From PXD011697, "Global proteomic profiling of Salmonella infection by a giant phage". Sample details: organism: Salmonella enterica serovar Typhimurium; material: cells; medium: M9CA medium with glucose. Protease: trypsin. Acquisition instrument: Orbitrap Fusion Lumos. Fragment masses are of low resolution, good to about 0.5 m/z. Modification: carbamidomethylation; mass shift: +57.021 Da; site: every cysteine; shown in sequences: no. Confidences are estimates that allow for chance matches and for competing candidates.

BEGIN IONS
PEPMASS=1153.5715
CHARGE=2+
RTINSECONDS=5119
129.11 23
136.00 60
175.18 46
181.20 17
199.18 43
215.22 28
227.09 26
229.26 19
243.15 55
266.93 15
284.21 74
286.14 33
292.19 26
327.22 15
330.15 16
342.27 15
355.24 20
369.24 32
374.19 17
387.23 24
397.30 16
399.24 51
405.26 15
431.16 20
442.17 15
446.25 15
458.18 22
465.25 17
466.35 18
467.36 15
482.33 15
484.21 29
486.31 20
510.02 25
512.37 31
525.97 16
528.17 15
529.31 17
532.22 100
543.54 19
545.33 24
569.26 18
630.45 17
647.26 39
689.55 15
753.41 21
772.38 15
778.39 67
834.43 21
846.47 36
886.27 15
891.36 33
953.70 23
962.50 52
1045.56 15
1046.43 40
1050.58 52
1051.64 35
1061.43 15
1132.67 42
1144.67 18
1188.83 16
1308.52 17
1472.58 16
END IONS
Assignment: IIGIDLGTTNSCVAIMDGTQAR
ID confidence: high
Chemical formula: C95H164N28O34S2; Precursor mass error: -5.3 ppm; Bond coverage: 13 of 21; Measured neutral mass: 2305.128 Da
Fragment assignments: y1 = 175.18 | a2 = 199.18 | b2 = 227.09 | b3 = 284.21 | a4 = 369.24 | y3 = 374.19 | b4 = 397.30 | y4-NH3 = 458.18 | a5 = 484.21 | b5 = 512.37 | y5 = 532.22 | y6 = 647.26 | y7 = 778.39 | y8 = 891.36 | y9 = 962.50 | y10 = 1061.43 | precursor-H2O++ = 1144.67 | y12 = 1308.52